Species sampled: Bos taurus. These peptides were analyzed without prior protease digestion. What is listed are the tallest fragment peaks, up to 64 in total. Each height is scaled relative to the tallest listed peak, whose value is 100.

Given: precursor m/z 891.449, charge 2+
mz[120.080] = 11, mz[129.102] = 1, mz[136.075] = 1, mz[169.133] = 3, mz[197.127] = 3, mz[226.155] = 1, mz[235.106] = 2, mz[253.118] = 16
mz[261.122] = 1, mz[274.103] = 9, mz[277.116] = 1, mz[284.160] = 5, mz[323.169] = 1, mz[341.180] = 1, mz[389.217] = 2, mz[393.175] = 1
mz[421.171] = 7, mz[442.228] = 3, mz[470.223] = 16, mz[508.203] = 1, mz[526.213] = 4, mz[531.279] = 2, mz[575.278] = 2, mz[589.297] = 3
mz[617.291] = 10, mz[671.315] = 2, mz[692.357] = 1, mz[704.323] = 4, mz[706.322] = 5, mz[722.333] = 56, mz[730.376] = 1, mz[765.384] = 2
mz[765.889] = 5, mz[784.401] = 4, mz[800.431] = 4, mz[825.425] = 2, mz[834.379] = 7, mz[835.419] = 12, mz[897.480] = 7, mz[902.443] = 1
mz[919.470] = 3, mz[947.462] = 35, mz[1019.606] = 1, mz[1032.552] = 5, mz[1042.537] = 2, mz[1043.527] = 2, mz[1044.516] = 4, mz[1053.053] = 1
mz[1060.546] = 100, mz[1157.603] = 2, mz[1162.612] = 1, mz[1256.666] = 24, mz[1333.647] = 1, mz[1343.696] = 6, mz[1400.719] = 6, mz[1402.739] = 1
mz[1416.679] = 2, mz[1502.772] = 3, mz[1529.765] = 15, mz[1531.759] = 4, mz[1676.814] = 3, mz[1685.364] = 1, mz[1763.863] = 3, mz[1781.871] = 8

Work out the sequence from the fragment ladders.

Charge 2+ and m/z 891.449 put the neutral mass of the precursor at 1780.883 Da.

y series | from C-terminus | start H2O + H+ (19.018):
y2 253.118: +234.100 = a gap consistent with A + Y, or F + S, or H + P
y? 526.213: +273.095 = a gap consistent with S + W
y? 722.333: +196.120 = a gap consistent with P + V
y? 835.419: +113.086 = L/I
From the last y ion to the whole peptide (MH+): 946.47 = an unresolved gap

b series, read from the N-terminus, beginning at a proton (1.007):
b2 261.122: +260.115 = a gap consistent with L/I + M(+15.99), or P + Y
b3 389.217: +128.095 = K
b? 575.278: +186.061 = a gap consistent with W, or A + D, or E + G
b? 706.322: +131.044 = M
b? 834.379: +128.057 = Q
b? 947.462: +113.083 = L/I
b? 1060.546: +113.084 = L/I
b? 1157.603: +97.057 = P
b? 1256.666: +99.063 = V
b? 1343.696: +87.030 = S
b? 1400.719: +57.023 = G
b? 1529.765: +129.046 = E
Remaining mass between the last b ion and MH+ - H2O: 234.12 = a gap consistent with A + Y, or F + S, or H + P

What the steps support is [260.115]K[186.061]MQLLPVSGE[234.100]; they leave the rest open. L is written for L/I.

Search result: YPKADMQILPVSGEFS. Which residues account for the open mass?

YP accounts for the 260.115 gap (calc. 260.116).
AD accounts for the 186.061 gap (calc. 186.064).
FS accounts for the 234.100 gap (calc. 234.100).
The peptide's calculated mass is 1780.871 Da.

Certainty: 99%
Peak assignments: y2+ +FS at 253.118 | y5+ +SGE at 526.213 | y7+ +PV at 722.333 | y8+ +L at 835.419 | b2+ +YP at 261.122 | b3+ +K at 389.217 | b5+ +AD at 575.278 | b6+ +M at 706.322 | b7+ +Q at 834.379 | b8+ +I at 947.462 | b9+ +L at 1060.546 | b10+ +P at 1157.603 | b11+ +V at 1256.666 | b12+ +S at 1343.696 | b13+ +G at 1400.719 | b14+ +E at 1529.765 | b14++ at 765.384 | y2-H2O+ at 235.106 | y4-H2O+ at 421.171 | y5-H2O+ at 508.203 | y7-H2O+ at 704.323 | b9-H2O+ at 1042.537 | b9-NH3+ at 1043.527 | b13-NH3++ at 692.357 | a8+ at 919.470 | a9+ at 1032.552 | p+ at 1781.871 | int. PV-CO at 169.133 | int. PV at 197.127 | int. PK at 226.155 | int. SGE at 274.103 | int. EF at 277.116 | int. PVS at 284.160 | int. PVSG at 341.180 | int. PVSGE at 470.223 | int. PVSGEF at 617.291 | int. PKADMQ at 671.315 | imm F at 120.080 | imm Y at 136.075